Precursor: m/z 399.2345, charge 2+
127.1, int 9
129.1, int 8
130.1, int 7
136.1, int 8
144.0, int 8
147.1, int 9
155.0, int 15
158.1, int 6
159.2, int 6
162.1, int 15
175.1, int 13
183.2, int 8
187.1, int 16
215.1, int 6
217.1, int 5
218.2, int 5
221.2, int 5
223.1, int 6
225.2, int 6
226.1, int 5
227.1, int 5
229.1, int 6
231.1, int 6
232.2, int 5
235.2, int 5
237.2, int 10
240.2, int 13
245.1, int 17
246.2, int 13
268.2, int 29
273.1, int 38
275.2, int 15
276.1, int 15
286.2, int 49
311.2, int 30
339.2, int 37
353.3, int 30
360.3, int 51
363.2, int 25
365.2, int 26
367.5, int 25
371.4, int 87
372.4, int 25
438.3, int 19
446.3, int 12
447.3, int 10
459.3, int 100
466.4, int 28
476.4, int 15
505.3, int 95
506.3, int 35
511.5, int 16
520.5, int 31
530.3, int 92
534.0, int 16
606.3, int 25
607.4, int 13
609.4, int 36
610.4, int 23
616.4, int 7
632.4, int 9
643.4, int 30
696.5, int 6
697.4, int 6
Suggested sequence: GPLAVNAR
Reliability: confident
Modified residues: none
Precursor mass error: -1.4 ppm
Matched intensity: 35%
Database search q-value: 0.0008
Precursor neutral mass: 796.454 Da
Peaks accounted for: y1 at 175.1 | y2 at 246.2 | y3 at 360.3 | y4 at 459.3 | y5 at 530.3 | y6 at 643.4 | b2 at 155.0 | b3 at 268.2 | b4 at 339.2 | b5 at 438.3 | y1-17 at 158.1 | y2-17 at 229.1 | b7-17 at 606.3 | a2 at 127.1 | a3 at 240.2 | b7-17 M+1 at 607.4

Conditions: This one is from Arabidopsis thaliana. Protein cleavage by trypsin. What were the spectra measured on? LTQ Orbitrap Velos. Low-resolution MS/MS; allow 0.5 m/z on fragment masses.